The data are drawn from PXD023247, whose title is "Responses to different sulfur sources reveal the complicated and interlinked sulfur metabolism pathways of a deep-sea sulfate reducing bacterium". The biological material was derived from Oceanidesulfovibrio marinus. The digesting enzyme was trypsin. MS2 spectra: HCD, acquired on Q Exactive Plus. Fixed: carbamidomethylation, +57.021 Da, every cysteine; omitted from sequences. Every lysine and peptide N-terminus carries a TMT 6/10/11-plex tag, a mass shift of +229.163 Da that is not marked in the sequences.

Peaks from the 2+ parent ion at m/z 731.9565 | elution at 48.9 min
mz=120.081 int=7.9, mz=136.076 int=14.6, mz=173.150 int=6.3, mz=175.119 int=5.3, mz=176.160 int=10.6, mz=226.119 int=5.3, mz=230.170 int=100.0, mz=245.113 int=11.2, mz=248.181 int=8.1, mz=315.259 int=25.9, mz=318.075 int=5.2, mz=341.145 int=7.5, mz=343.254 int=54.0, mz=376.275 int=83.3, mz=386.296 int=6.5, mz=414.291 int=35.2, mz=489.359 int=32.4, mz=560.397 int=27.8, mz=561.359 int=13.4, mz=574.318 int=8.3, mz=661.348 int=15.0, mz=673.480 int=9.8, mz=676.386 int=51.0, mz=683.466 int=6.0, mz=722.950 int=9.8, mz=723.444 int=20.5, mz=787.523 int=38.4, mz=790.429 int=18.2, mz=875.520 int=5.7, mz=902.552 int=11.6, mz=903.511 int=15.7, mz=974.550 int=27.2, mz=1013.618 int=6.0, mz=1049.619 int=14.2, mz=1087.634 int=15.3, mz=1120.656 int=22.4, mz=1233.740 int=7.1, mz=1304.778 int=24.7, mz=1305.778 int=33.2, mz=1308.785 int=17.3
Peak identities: 120.081 immonium F | 230.170 intact tag | 315.259 a1 | 343.254 b1 | 376.275 y1 | 386.296 a2 | 414.291 b2 | 489.359 y2 | 560.397 y3 | 561.359 b3 | 673.480 y4 | 676.386 b4 | 722.950 prec-H2O++ | 723.444 prec-NH3++ | 787.523 y5 | 790.429 b5 | 875.520 a6 | 902.552 y6 | 903.511 b6 | 974.550 b7 | 1049.619 y7 | 1087.634 b8 | 1120.656 y8
Best match: LAFDNLAIK (confident, 99%)
Elemental formula: C63[13C]8H117N13[15N]2O17; Monoisotopic mass: 1461.8961 Da; Error: +1.6 ppm; Intensity explained: 77%; Bond coverage: 8 of 8; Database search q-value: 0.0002; Residues whose order the peaks leave open: none